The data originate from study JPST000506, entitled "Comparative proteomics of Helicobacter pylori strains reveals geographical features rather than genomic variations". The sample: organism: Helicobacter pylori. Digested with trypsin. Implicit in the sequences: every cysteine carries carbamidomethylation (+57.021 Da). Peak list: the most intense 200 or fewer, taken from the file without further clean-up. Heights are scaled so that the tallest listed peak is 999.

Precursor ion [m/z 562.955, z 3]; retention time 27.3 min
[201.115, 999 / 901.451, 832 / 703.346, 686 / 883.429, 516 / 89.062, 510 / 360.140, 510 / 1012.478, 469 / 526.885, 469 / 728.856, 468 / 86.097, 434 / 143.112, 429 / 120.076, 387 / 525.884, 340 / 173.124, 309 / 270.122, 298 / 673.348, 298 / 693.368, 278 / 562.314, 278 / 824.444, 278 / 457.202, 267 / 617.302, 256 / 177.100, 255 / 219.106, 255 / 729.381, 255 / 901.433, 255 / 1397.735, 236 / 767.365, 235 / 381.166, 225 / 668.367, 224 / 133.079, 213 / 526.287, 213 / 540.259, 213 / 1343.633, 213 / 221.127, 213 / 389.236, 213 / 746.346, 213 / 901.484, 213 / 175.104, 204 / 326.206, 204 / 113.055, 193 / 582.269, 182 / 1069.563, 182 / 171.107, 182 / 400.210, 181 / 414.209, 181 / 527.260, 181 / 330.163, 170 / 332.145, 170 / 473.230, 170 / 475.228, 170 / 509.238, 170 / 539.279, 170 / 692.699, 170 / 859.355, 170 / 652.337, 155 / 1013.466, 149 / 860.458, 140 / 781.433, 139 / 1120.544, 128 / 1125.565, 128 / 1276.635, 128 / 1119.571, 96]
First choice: SILPDFIPTDLWNR
How sure: fairly high, 90%
Chemical formula: C79H119N19O22
Explained intensity: 18%
Bond coverage: 5 of 13
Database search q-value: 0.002
Species: Helicobacter pylori
Precursor neutral mass: 1685.843 Da
Identified fragments: imm. L/I 86.097, b5 526.287, b6 673.348, y5 703.346, y7-H2O 883.429, y7 901.451, y10 1276.635